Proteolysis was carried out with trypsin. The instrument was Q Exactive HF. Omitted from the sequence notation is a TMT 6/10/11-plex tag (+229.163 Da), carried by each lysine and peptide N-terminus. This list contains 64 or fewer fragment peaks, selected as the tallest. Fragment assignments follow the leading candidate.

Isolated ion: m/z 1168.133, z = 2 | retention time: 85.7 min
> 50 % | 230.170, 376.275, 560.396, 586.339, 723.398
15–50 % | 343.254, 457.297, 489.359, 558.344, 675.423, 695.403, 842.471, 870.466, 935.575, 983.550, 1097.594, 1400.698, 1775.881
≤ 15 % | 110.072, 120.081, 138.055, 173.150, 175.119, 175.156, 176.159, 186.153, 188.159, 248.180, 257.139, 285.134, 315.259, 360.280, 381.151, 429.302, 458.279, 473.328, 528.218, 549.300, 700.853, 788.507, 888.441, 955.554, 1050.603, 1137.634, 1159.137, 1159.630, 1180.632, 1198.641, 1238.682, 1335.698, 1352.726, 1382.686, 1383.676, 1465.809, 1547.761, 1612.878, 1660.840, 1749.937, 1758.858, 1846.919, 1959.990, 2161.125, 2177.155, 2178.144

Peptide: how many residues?
It has 16 residues.

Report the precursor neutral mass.
Using (m/z − 1.00728) × 2, the mass is 2334.251 Da.

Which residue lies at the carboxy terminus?
Lysine, K.

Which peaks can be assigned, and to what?
376.275 (y1 +K) | 489.359 (y2 +I) | 560.396 (y3 +A) | 675.423 (y4 +D) | 788.507 (y5 +L) | 935.575 (y6 +F) | 1050.603 (y7 +D) | 1137.634 (y8 +S) | 1238.682 (y9 +T) | 1352.726 (y10 +N) | 1465.809 (y11 +L) | 1612.878 (y12 +F) | 1749.937 (y13 +H) | 343.254 (b1 +L) | 457.297 (b2 +N) | 586.339 (b3 +E) | 723.398 (b4 +H) | 870.466 (b5 +F) | 983.550 (b6 +L) | 1097.594 (b7 +N) | 1198.641 (b8 +T) | 1400.698 (b10 +SD) | 700.853 (b10(2+)) | 1547.761 (b11 +F) | 1660.840 (b12 +L) | 1775.881 (b13 +D) | 888.441 (b13(2+)) | 1846.919 (b14 +A) | 1959.990 (b15 +I) | 1335.698 (y10-NH3) | 1180.632 (b8-H2O) | 1382.686 (b10-H2O) | 1383.676 (b10-NH3) | 1758.858 (b13-NH3) | 315.259 (a1) | 429.302 (a2) | 558.344 (a3) | 695.403 (a4) | 842.471 (a5) | 955.554 (a6) | 1159.137 (prec-H2O(2+)) | 1159.630 (prec-NH3(2+)) | 257.139 (int(HF-CO)) | 285.134 (int(HF)) | 381.151 (int(NEH)) | 528.218 (int(NEHF)) | 110.072 (imm. H) | 120.081 (imm. F) | 230.170 (intact tag)

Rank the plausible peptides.
LNEHFLNTSDFLDAIK
Certainty: almost certain, 99%